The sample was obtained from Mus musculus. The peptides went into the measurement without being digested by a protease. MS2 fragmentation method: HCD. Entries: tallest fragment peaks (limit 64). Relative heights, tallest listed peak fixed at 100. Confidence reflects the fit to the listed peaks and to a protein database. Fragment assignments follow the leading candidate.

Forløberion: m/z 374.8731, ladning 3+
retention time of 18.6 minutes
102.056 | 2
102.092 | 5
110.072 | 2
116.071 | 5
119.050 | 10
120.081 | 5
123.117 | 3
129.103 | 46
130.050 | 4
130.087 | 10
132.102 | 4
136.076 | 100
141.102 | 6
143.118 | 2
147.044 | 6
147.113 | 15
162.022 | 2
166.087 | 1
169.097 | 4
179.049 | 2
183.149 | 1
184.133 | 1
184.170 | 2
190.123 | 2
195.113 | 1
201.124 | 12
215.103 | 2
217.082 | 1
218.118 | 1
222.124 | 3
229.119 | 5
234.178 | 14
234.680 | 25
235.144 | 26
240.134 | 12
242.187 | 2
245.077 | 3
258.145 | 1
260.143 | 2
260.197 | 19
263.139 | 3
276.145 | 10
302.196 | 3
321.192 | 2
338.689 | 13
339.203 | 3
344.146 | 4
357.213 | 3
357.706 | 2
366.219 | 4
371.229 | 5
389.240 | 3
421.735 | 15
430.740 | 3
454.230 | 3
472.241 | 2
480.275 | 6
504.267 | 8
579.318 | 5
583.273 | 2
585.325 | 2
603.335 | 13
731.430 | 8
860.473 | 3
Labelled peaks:
136.076 imm Y
129.103 y1-H2O
235.144 a2
260.197 y2
421.735 y7-H2O^2+
147.113 y1
603.335 y5
201.124 int. VE-CO
240.134 int. EK-H2O
130.087 y1-NH3
504.267 y4
731.430 y6
480.275 y8^2+
229.119 int. VE
371.229 y3-H2O
366.219 y6^2+
344.146 int. VDE
860.473 y7
389.240 y3
357.213 y6-H2O^2+
245.077 int. DE
430.740 y7^2+
263.139 b2
357.706 y6-NH3^2+
215.103 int. VD
242.187 y2-H2O
102.056 imm E
472.241 int. EKVD
585.325 y5-H2O
217.082 int. DE-CO
258.145 int. EK
Assignment: YVEKVDELK
Probability correct: 99%
Modifications: none
Formula: C51H83N11O17
Intensity explained: 69%
Backbone bonds with an ion: 8 of 8
Source protein: Acyl-CoA-binding protein (Dbi, P31786)
Protein positions: 74-82
Neutral mass: 1121.597 Da
Residues the ladder does not order: none